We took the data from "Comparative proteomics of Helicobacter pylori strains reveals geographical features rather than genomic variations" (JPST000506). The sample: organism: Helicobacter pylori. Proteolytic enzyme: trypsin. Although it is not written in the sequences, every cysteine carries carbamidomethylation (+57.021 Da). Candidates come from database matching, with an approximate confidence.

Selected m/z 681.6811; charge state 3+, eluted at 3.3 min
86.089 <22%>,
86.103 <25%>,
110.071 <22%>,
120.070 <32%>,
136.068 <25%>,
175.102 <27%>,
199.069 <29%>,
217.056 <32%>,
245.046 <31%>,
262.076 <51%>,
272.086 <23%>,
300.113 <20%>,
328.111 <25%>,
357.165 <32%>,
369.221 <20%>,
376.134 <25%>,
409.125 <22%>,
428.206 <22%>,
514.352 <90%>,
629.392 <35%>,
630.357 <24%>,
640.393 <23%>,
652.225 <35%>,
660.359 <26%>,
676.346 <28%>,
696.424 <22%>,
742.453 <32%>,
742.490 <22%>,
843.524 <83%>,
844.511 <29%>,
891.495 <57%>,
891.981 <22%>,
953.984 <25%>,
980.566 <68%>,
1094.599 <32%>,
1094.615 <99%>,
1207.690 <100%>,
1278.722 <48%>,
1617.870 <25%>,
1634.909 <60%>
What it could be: not identified
Observed mass: 2042.021 Da